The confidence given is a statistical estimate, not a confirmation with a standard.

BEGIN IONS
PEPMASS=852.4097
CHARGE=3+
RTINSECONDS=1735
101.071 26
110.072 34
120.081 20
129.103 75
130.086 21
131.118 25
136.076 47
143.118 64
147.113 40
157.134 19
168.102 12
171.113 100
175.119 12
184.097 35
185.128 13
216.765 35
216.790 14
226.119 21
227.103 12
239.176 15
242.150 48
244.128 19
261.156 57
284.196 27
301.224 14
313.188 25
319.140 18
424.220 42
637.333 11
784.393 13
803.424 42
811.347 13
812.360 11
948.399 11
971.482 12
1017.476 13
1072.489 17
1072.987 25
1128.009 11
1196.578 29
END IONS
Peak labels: imm. Q = 101.071, imm. H = 110.072, imm. F = 120.081, y1-H2O = 129.103, y1-NH3 = 130.086, imm. Y = 136.076, a2 = 143.118, y1 = 147.113, internal-AL-CO = 157.134, b2 = 171.113, internal-AL = 185.128, internal-PE = 227.103, internal-LQ = 242.150, y2-NH3 = 244.128, y2 = 261.156, b3 = 284.196, internal-ALQ = 313.188, y3 = 424.220, y5 = 637.333, y6 = 784.393, b8 = 971.482, y16++ = 1072.489, y16++ 13C = 1072.987, y17-NH3++ = 1128.009, y9 = 1196.578
What it could be:
1. VALQAEK[Succinyl]MNHHPEWFNVYNK (99%)
Modifications: succinylation on K7
Calculated mass: 2554.2063 Da
Error: +0.4 ppm
Matched intensity: 73%
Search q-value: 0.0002
Source protein: Pterin-4-alpha-carbinolamine dehydratase 2 (Pcbd2, Q9CZL5)
Protein's organism: Mus musculus

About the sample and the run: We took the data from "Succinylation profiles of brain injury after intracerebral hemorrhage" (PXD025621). The sample analysed here came from Mus musculus. The sample: strain: C57BL/6; material: brain tissue; treatment: sham (saline injection); time: 3 days after surgery; extract: succinyllysine-enriched peptides. The peptides result from digestion with trypsin. The fragmentation method was HCD, and the measurements were made on Q Exactive HF.